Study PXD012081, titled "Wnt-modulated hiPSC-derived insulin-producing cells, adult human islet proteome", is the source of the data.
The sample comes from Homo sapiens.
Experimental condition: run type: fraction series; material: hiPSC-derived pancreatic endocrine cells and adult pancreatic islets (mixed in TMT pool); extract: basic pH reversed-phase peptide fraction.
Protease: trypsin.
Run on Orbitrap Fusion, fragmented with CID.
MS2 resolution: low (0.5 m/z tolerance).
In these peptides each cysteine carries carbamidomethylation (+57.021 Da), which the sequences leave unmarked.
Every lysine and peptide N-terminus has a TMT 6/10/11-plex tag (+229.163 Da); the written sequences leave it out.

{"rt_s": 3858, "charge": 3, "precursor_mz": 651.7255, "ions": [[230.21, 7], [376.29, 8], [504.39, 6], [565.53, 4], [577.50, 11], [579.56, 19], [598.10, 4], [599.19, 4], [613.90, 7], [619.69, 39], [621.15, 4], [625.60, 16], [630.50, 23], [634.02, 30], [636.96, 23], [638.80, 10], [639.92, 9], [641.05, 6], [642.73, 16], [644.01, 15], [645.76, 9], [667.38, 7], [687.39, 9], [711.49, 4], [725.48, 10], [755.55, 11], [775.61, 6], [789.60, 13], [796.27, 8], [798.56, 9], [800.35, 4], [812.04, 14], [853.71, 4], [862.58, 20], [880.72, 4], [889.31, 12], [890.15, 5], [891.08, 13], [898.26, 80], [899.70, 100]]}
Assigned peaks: y1 at 376.29, y2 at 504.39, y5++ at 577.50, b6++ at 579.56, y6++ at 634.02, b7++ at 644.01, precursor-H2O+++ at 645.76, y3 at 667.38, b4 at 687.39, b8++ at 725.48, y8++ at 755.55, b9++ at 789.60, y4 at 796.27, b5 at 800.35, y9++ at 812.04
Ranking: {"TLNELKEYQK": "firm"}
Modifications: only the fixed ones
Elemental formula: C80[13C]12H152N17[15N]3O25
Calculated monoisotopic mass: 1952.1551 Da
Precursor error: -0.2 ppm
Matched intensity: 28%
Species: Homo sapiens
Precursor neutral mass: 1952.155 Da
Residues the ladder does not order: N3-E4